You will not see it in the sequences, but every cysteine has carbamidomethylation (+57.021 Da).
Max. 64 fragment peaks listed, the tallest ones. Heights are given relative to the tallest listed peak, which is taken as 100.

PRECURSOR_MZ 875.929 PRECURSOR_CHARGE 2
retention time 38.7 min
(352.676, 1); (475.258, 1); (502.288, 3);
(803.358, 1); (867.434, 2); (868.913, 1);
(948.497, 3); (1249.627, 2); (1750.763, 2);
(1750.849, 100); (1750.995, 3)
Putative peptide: MLQESVDALFDNGRR
Posterior probability: 60%
Measured neutral mass: 1749.843 Da
Fragment matches: 502.288 = y4, 803.358 = b7, 867.434 = precursor-NH3²⁺, 948.497 = y8, 1249.627 = y11, 1750.849 = precursor

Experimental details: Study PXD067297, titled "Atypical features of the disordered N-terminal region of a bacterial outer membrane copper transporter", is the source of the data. This sample is of Caulobacter vibrioides NA1000 origin. Conditions of this sample: strain: NA1000; medium: PYE. Protease: trypsin. Instrument for these spectra: timsTOF Pro.